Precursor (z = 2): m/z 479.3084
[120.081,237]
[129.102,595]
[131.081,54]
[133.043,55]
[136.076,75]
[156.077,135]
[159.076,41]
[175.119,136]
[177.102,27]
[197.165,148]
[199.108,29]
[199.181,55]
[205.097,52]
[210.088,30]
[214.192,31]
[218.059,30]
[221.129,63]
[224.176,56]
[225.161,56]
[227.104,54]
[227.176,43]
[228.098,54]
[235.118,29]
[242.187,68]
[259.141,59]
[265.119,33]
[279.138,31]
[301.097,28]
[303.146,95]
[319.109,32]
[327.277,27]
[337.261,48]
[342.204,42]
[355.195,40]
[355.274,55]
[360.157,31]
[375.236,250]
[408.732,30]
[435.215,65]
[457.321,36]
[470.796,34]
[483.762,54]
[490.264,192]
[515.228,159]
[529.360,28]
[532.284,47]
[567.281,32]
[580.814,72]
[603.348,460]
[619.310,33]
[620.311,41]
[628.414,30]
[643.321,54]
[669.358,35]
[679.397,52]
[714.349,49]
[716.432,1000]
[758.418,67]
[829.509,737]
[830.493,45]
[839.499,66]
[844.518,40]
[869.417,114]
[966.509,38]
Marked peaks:
- 175.119: y1 +R
- 375.236: y3 +VT
- 490.264: y4 +D
- 603.348: y5 +I
- 716.432: y6 +I
- 829.509: y7 +L
- 242.187: b2 +KL
- 355.274: b3 +I
- 259.141: y2-NH3
- 224.176: b2-H2O
- 225.161: b2-NH3
- 337.261: b3-H2O
- 214.192: a2
- 327.277: a3
- 470.796: precursor-NH3^2
- 199.181: internal-LI-CO
- 227.176: internal-LI
- 342.204: internal-IID
Plausible peptides:
#1 KLIIDVTR - 99%
Mods: none; Theoretical neutral mass: 956.6019 Da; Bond coverage: 6 of 7; Protein match: Ras GTPase-activating-like protein IQGAP2 (Iqgap2, Q3UQ44); Taxon: Mus musculus; Observed mass: 956.602 Da; Stretches of unproven order: V6-T7
Probably co-isolated: TGC[Carbamidomethyl]TFPEKPDFH [z=3] - y1 156.077, b2 159.076, y2 303.146, b3 319.109, y4 515.228, y5 643.321, y7 869.417

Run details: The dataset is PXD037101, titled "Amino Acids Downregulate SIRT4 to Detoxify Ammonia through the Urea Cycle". The origin of the sample is Mus musculus. Sample conditions: material: liver; extract: carbamyl-lysine peptide immunoenrichment. Cleavage enzyme: trypsin. Fragmentation: HCD; instrument: Orbitrap Fusion Lumos.